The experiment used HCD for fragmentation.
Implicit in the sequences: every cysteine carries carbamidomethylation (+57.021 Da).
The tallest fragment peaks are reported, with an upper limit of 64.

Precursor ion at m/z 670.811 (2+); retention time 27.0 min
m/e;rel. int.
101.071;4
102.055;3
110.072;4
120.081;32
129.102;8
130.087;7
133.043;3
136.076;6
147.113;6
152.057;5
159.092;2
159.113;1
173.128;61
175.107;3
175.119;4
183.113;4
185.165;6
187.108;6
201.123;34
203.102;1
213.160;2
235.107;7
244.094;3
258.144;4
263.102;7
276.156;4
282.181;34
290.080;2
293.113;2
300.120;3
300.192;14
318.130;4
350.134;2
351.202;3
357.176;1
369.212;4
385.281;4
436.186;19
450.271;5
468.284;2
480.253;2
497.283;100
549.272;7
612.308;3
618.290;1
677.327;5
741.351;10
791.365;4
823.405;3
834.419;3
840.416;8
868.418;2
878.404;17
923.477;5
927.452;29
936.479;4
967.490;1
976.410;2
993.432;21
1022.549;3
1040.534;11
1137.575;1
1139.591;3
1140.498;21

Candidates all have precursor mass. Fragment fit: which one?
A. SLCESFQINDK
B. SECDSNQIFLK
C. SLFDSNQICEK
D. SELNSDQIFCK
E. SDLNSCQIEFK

C, which is SLFDSNQICEK. A count of matched b and y ions gives 3 for A, 1 for B, 10 for C, 1 for D and 1 for E.

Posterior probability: 0.99
Assigned peaks:
101.071 → immonium Q
102.055 → immonium E
120.081 → immonium F
129.102 → y1-18
130.087 → y1-17
133.043 → immonium C(cam)
147.113 → y1
173.128 → a2
183.113 → b2-18
201.123 → b2
235.107 → internal-FD-28
258.144 → y2-18
263.102 → internal-FD
276.156 → y2
290.080 → internal-CE
350.134 → internal-FDS
436.186 → y3
549.272 → y4
618.290 → y10-18^2
677.327 → y5
791.365 → y6
878.404 → y7
976.410 → y8-17
993.432 → y8
1140.498 → y9